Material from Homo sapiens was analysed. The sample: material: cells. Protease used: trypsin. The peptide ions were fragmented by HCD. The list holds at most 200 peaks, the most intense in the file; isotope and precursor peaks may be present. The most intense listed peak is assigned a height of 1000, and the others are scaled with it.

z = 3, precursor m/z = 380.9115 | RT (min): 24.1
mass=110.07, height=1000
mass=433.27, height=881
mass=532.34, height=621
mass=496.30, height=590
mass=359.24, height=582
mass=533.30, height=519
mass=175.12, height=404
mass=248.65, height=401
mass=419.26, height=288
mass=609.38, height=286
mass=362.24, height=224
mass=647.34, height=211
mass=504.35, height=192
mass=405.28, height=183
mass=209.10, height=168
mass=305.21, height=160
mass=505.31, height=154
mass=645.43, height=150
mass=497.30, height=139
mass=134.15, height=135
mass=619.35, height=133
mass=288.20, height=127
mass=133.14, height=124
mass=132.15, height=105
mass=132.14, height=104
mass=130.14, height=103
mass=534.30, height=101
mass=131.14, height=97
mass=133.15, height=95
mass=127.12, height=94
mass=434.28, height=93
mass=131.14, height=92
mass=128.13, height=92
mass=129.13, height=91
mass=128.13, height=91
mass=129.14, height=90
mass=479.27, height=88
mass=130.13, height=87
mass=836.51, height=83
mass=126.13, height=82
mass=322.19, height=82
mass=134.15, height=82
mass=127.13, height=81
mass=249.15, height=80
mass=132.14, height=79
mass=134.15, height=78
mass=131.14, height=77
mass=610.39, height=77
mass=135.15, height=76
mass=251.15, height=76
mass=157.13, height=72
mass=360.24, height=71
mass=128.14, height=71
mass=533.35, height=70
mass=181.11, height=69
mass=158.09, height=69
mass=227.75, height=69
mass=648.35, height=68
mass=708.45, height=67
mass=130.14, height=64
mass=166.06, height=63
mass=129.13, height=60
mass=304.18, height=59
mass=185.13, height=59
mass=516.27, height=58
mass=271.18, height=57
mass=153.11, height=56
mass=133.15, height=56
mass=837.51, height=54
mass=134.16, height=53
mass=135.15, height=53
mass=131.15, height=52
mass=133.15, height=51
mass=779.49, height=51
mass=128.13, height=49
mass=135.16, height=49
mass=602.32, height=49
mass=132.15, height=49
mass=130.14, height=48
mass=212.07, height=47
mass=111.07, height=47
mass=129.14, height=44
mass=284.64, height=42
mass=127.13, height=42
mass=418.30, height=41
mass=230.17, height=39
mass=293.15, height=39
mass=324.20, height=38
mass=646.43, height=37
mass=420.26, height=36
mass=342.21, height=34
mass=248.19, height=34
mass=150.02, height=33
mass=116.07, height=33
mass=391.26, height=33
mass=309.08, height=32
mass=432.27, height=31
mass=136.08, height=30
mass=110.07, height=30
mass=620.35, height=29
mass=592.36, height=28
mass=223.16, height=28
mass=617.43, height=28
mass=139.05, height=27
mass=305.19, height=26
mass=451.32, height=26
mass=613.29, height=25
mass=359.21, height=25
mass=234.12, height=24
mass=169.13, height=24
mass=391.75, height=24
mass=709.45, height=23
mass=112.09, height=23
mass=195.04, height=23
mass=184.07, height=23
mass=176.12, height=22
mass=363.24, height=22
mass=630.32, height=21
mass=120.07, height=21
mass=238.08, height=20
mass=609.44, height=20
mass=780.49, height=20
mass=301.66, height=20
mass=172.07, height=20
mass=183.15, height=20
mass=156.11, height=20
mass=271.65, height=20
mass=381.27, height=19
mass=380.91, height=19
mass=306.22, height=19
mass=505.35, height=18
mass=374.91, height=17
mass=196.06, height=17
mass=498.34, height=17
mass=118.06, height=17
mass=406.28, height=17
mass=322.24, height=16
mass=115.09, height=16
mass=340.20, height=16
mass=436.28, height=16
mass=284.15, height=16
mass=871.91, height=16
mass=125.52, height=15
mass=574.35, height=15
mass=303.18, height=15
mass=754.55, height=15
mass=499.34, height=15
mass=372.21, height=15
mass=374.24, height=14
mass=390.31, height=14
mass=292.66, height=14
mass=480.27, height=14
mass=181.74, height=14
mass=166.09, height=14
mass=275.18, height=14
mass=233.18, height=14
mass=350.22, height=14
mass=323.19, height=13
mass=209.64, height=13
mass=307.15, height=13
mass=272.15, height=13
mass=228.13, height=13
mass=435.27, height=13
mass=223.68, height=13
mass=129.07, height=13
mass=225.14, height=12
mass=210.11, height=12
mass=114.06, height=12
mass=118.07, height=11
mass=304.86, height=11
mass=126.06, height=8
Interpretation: (+304.21)-GAVLHALR 0.99
Matched intensity: 75%
Bond coverage: 7 of 7
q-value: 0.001
Taxon: Homo sapiens
Precursor neutral mass: 1139.713 Da
Residues the ladder does not order: none
Fragment matches:
110.07 imm(H)
433.27 b2
532.34 b3
496.30 y4
359.24 y3
175.12 y1
248.65 y4^2
609.38 y5
362.24 b1
504.35 a3
405.28 a2
209.10 int(HA)
305.21 tag ion
645.43 b4
497.30 y4+i
134.15 reporter
288.20 y2
133.14 reporter
132.15 reporter
132.14 reporter
130.14 reporter
131.14 reporter
133.15 reporter
127.12 reporter
434.28 b2+i
131.14 reporter
128.13 reporter
129.13 reporter
128.13 reporter
129.14 reporter
479.27 y4-NH3
130.13 reporter
126.13 reporter
322.19 int(LHA)
134.15 reporter
127.13 reporter
249.15 y4^2+i
132.14 reporter
134.15 reporter
131.14 reporter
610.39 y5+i
135.15 reporter
251.15 int(LH)
157.13 int(AL-CO)
360.24 y3+i
128.14 reporter
533.35 b3+i
181.11 int(HA-CO)
158.09 y1-NH3
708.45 y6
130.14 reporter
129.13 reporter
185.13 int(AL)
271.18 y2-NH3
133.15 reporter
134.16 reporter
135.15 reporter
131.15 reporter
133.15 reporter
779.49 y7
128.13 reporter
135.16 reporter
132.15 reporter
130.14 reporter
111.07 imm(H)+i
129.14 reporter
127.13 reporter
646.43 b4+i
342.21 y3-NH3
592.36 y5-NH3
223.16 int(LH-CO)
617.43 a4
305.19 y5^2
391.75 b5^2
709.45 y6+i
112.09 imm(R-NH3)
176.12 y1+i
363.24 b1+i
780.49 y7+i
380.91 p^3
306.22 tag ion+i
505.35 a3+i
374.91 p-H2O^3
406.28 a2+i
480.27 y4-NH3+i
350.22 int(VLH)
323.19 int(LHA)+i
435.27 int(LHAL)
210.11 int(HA)+i